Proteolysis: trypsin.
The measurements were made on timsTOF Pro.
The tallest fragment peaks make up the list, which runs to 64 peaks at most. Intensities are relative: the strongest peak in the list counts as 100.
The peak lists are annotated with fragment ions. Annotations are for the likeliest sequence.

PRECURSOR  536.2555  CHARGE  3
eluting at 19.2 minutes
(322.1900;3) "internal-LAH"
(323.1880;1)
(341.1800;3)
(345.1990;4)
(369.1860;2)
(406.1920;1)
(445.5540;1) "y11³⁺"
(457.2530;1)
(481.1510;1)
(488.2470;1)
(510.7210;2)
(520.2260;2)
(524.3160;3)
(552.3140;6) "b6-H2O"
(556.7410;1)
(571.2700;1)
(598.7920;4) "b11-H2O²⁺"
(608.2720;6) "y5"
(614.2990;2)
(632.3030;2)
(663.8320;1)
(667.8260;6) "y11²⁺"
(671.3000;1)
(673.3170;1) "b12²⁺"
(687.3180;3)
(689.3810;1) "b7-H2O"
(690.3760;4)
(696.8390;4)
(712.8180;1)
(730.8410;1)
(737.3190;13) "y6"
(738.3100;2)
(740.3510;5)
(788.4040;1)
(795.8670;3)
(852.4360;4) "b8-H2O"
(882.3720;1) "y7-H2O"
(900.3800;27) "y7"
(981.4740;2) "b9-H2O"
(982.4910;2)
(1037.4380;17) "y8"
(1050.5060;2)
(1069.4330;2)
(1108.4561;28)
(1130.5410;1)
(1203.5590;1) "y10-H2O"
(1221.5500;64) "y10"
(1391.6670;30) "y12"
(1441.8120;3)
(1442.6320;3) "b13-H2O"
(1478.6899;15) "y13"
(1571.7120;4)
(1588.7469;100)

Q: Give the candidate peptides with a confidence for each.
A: QSGLLAHYESQMDK, near certain